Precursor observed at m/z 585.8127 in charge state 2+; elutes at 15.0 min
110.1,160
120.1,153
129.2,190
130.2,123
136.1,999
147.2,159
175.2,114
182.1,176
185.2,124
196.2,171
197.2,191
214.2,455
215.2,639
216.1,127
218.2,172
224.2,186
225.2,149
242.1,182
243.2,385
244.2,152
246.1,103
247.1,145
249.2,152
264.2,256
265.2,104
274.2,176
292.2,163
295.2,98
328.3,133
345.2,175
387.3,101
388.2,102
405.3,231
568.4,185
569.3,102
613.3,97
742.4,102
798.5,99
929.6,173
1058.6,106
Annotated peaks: 147.2 [y1 +K], 218.2 [y2 +A], 243.2 [b2 +IE], 129.2 [y1-18], 215.2 [a2], 110.1 [H immonium]
Call: IEMTEHIVAK
Confidence: 90%
Close rivals: none
Mods: none
Precursor mass error: -0.5 ppm
Cleavages seen: 3 of 9
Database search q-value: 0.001
Protein match: Hemocytin isoform X1 (LOC411597, A0A7M7GRN2)
Residues: 3459-3468
Protein's organism: Apis mellifera
Neutral mass: 1169.611 Da

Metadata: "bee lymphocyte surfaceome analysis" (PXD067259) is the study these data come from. Source organism: Apis mellifera. Recorded for this sample: material: hemocytes; extract: cell-surface tryptic shaving peptides. Proteins were subjected to digestion with trypsin. The measurements used Orbitrap Exploris 240 as the mass spectrometer and HCD for fragmentation. Low-resolution MS/MS; allow 0.5 m/z on fragment masses.